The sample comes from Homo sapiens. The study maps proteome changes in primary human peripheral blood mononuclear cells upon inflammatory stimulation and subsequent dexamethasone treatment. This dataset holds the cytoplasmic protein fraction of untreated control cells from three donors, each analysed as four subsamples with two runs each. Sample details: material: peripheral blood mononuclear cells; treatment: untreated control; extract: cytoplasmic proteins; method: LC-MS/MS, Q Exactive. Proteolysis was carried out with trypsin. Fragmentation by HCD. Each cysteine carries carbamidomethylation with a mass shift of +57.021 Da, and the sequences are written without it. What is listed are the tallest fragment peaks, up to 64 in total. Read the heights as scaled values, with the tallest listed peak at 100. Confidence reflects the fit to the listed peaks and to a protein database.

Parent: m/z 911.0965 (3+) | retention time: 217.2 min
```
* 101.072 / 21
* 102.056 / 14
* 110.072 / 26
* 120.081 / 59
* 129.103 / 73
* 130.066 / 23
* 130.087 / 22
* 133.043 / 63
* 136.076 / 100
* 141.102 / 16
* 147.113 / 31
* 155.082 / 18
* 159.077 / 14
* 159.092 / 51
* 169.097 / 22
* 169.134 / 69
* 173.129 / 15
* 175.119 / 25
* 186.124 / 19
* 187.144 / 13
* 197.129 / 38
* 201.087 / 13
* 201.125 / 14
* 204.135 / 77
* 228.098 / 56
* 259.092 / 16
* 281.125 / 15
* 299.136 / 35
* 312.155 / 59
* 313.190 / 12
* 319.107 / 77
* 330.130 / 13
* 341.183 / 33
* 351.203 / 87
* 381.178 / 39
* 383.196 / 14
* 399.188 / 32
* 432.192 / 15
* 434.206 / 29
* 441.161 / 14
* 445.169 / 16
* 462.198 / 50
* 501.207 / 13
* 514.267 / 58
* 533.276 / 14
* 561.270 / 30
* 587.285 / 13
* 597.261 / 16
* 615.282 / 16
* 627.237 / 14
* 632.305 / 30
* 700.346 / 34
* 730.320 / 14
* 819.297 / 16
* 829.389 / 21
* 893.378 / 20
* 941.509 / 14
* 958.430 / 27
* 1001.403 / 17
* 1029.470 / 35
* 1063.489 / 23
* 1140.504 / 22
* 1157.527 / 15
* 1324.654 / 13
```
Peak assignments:
  101.072 imm Q
  102.056 imm E
  120.081 imm F
  129.103 y1-H2O
  130.087 y1-NH3
  133.043 imm C(cam)
  136.076 imm Y
  141.102 internal-AP-CO
  147.113 y1
  159.077 b2
  159.092 imm W
  169.097 internal-AP
  169.134 internal-PV-CO
  173.129 internal-SI-CO
  186.124 y2-H2O
  197.129 internal-PV
  201.087 internal-AE
  201.125 internal-SI
  204.135 y2
  259.092 internal-EE
  281.125 internal-PSN-H2O
  299.136 internal-PSN
  312.155 internal-PVD
  313.190 internal-IQA
  319.107 b3
  330.130 internal-AEE
  351.203 y3
  383.196 internal-APVD
  399.188 internal-PVDS
  432.192 b4
  445.169 internal-EEW
  462.198 internal-PSNY
  514.267 y4
  561.270 internal-PSNYV
  632.305 internal-PSNYVA
  700.346 y5
  730.320 b7
  829.389 y6
  893.378 b8
  958.430 y7
  1029.470 y8
  1063.489 b10
  1140.504 y9-NH3
  1157.527 y9
Possible sequences: {"TGCIPSNYVAPVDSIQAEEWYFGK": "99%"}
Modified residues: only the fixed ones; Theoretical neutral mass: 2730.2636 Da; Precursor mass error: +1.5 ppm; Backbone bonds with an ion: 15 of 23; Protein: Tyrosine-protein kinase Fgr (FGR, P09769); Position in protein: 125-148; Taxon: Homo sapiens; Order not shown by the fragments: T1-G2, P5-N7, V9-A10, P11-I15